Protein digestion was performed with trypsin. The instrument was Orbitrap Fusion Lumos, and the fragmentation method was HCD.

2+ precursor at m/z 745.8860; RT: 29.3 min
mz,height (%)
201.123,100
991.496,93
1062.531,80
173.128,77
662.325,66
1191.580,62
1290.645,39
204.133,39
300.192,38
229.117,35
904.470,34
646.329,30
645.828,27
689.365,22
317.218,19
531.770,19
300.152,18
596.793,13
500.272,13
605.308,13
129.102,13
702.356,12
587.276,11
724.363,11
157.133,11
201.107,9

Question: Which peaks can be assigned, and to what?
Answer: 204.133 is y2 +GK, 317.218 is y3 +L, 605.308 is y5 +C(+57.02)Q, 662.325 is y6 +G, 904.470 is y7 +K(+114.04), 991.496 is y8 +S, 1062.531 is y9 +A, 531.770 is y9++, 1191.580 is y10 +E, 1290.645 is y11 +V, 645.828 is y11++, 201.123 is b2 +SI, 300.192 is b3 +V, 500.272 is b5 +EA, 129.102 is y1-H2O, 173.128 is a2, 229.117 is int. VE, 300.152 is int. VEA, 646.329 is y11++ 13C

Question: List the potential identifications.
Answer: {"SIVEASK(+114.04)GC(+57.02)QLGK": "99%"}

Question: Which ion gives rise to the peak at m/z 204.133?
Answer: m/z 204.133 is labelled y2, which refers to the last 2 residues (GK), charge 1+.

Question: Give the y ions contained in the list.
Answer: y2, y3, y5, y6, y7, y8, y9, y10 and y11.

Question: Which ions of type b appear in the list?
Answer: b2, b3 and b5.